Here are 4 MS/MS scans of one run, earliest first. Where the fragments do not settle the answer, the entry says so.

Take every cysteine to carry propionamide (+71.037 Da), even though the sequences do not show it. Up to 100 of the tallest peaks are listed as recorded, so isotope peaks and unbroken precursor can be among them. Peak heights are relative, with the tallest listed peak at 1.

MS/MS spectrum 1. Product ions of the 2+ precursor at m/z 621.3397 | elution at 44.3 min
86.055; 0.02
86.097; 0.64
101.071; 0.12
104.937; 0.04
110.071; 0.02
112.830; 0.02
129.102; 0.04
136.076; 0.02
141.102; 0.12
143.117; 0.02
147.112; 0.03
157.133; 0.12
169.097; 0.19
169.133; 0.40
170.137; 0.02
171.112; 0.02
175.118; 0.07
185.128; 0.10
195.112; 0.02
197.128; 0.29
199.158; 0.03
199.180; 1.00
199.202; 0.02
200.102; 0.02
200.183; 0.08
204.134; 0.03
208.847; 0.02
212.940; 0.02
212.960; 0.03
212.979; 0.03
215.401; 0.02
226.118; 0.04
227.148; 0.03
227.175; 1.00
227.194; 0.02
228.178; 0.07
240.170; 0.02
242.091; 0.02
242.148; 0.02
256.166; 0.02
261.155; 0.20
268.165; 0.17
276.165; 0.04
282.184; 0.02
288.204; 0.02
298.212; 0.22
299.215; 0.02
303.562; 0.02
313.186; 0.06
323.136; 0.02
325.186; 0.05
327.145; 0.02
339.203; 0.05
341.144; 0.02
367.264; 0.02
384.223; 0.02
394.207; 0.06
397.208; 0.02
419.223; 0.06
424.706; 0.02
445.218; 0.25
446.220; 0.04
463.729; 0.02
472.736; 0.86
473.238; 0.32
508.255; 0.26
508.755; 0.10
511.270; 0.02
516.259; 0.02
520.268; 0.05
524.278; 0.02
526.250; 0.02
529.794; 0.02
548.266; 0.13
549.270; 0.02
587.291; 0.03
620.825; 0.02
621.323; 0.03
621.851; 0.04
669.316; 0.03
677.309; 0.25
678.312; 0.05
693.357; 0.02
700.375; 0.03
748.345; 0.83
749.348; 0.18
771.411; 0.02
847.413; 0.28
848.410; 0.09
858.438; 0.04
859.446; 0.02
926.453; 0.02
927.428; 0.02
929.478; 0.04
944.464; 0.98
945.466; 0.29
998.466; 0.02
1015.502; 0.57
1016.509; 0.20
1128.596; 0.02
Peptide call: LIAPVAEEE(me)TR
Confidence in the match: highly likely, 90%
Mods: methylation on E9
Bond coverage: 10 of 10
Order not shown by the fragments: none
Fragment matches: 86.097 immonium L/I, 141.102 int AP-CO, 143.117 int VA-CO, 157.133 int IA-CO, 169.097 int AP, 169.133 int PV-CO, 170.137 int PV-CO isotope, 171.112 int VA, 175.118 y(1), 185.128 int IA, 197.128 int PV, 199.180 a(2), 200.183 a(2) isotope, 227.175 b(2), 228.178 b(2) isotope, 268.165 int APV, 276.165 y(2), 298.212 b(3), 299.215 b(3) isotope, 339.203 int APVA, 397.208 int PVAE, 419.223 y(3), 463.729 y(8)-H2O^2+, 472.736 y(8)^2+, 473.238 y(8)^2+ isotope, 508.255 y(9)^2+, 508.755 y(9)^2+ isotope, 526.250 int PVAEE, 548.266 y(4), 549.270 y(4) isotope, 677.309 y(5), 678.312 y(5) isotope, 748.345 y(6), 749.348 y(6) isotope, 847.413 y(7), 848.410 y(7) isotope, 926.453 y(8)-H2O, 944.464 y(8), 945.466 y(8) isotope, 1015.502 y(9), 1016.509 y(9) isotope, 1128.596 y(10)

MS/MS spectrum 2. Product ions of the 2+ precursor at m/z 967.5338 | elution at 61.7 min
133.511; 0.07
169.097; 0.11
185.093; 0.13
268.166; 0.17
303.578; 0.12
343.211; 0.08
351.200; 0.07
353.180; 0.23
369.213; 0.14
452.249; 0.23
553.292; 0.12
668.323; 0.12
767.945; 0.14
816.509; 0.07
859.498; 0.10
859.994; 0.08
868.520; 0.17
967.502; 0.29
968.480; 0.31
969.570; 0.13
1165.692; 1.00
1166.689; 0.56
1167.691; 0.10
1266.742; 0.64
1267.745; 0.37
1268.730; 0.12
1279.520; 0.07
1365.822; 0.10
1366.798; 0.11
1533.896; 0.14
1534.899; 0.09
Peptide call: SEPSPAVTPVTPTTLIAPR
Confidence in the match: highly likely, 90%
Mods: none
Bond coverage: 8 of 18
Order not shown by the fragments: S1-E2, P3-S4, P5-A6, P9-V10, P12-I16, A17-R19
Fragment matches: 169.097 int PA, 185.093 int PS, 268.166 int PAV, 343.211 y(3), 353.180 int PSPA, 369.213 int PAVT, 452.249 int PSPAV, 668.323 b(7), 859.498 y(17)^2+, 859.994 y(17)^2+ isotope, 868.520 y(8), 969.570 y(9), 1165.692 y(11), 1166.689 y(11) isotope, 1167.691 y(11) 2nd isotope, 1266.742 y(12), 1267.745 y(12) isotope, 1365.822 y(13), 1533.896 y(15), 1534.899 y(15) isotope

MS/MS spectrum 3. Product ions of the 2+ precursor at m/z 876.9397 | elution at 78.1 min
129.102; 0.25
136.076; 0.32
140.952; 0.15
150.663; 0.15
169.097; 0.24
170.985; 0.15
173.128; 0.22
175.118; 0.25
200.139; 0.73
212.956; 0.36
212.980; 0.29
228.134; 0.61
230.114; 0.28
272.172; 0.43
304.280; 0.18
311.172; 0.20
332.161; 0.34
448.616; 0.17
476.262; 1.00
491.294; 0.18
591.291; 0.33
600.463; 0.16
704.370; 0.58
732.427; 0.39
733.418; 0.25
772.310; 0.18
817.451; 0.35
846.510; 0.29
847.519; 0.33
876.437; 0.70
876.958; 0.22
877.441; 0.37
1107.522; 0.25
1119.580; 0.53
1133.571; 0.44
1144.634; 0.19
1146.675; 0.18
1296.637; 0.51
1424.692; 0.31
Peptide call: NLTQYNW(ox)LLDGFPR
Confidence in the match: more likely than not, 75%
Also possible: anything else (less likely, 25%)
Fragment matches: 136.076 immonium Y, 175.118 y(1), 200.139 a(2), 228.134 b(2), 230.114 int TQ, 272.172 y(2), 311.172 b(3)-H2O, 476.262 y(4), 591.291 y(5), 704.370 y(6), 817.451 y(7), 1133.571 y(9), 1296.637 y(10), 1424.692 y(11)

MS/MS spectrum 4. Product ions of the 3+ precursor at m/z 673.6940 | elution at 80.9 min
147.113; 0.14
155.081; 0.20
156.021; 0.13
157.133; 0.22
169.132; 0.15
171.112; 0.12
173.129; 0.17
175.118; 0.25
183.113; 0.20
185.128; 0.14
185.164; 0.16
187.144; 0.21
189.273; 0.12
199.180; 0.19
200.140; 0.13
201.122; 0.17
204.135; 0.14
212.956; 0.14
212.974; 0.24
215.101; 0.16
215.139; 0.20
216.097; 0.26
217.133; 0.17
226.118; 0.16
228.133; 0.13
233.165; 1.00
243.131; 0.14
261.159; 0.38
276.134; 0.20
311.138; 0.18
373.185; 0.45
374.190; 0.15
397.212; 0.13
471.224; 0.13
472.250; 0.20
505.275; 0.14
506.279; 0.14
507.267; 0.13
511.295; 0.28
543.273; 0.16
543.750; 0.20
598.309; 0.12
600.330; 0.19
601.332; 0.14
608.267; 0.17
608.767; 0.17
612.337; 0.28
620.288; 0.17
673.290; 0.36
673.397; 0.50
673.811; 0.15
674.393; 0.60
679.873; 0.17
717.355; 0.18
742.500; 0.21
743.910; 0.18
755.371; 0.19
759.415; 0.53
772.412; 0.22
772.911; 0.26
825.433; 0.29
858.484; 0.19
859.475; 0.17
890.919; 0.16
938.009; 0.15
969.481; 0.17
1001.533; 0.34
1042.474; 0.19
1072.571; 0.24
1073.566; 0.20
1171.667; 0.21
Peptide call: FLSQPFQVAE(me)VFTGHLGK
Confidence in the match: highly likely, 90%
Mods: methylation on E10
Bond coverage: 11 of 17
Order not shown by the fragments: F1-L2, S3-Q4, P5-Q7, G14-L16
Fragment matches: 147.113 y(1), 204.135 y(2), 233.165 a(2), 261.159 b(2), 373.185 int QPF, 374.190 int QPF isotope, 472.250 int PFQV, 511.295 y(5), 612.337 y(6), 759.415 y(7), 772.412 y(14)^2+, 772.911 y(14)^2+ isotope, 858.484 y(8), 1001.533 y(9), 1072.571 y(10), 1073.566 y(10) isotope, 1171.667 y(11)

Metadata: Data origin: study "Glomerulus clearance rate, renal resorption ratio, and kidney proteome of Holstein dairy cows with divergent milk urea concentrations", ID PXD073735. Material from Bos taurus was analysed. Recorded for this sample: strain: German Holstein; material: kidney cortex and medulla; medium: total mixed ration, 15% crude protein. Digested with trypsin. These spectra were measured on Q Exactive HF.